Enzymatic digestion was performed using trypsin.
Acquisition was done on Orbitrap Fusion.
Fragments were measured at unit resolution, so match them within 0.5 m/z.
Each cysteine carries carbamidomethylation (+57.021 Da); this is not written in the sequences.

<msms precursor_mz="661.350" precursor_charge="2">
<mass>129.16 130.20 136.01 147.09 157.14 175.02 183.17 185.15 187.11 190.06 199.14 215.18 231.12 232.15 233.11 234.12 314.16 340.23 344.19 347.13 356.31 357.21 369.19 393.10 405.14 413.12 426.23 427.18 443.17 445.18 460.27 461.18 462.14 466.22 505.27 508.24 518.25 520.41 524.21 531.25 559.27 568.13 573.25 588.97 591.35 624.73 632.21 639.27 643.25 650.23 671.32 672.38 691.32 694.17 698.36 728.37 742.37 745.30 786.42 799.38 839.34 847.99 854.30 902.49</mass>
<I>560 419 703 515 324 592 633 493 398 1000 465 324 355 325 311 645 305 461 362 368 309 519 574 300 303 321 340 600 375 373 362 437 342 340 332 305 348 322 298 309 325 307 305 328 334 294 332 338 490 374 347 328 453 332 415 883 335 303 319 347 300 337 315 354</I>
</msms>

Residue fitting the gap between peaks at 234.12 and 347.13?
Observed difference: 113.01. Matching residue: leucine or isoleucine (L/I). Residue mass: 113.08.

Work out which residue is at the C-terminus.
Lysine (K).

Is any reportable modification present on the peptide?
The answer is yes: acetylation on the N-terminus and oxidation on M1.

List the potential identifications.
1. (+42.01)-M(+15.99)ETETIVLLSK - very high

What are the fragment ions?
b_1: 190.06
y_2: 234.12
y_1: 147.09
b_5: 650.23
y_3: 347.13
y_4: 460.27
y_8: 902.49
y_5: 559.27

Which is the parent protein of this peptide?
Methionine aminopeptidase (map, Q119F6), residues 1 to 11.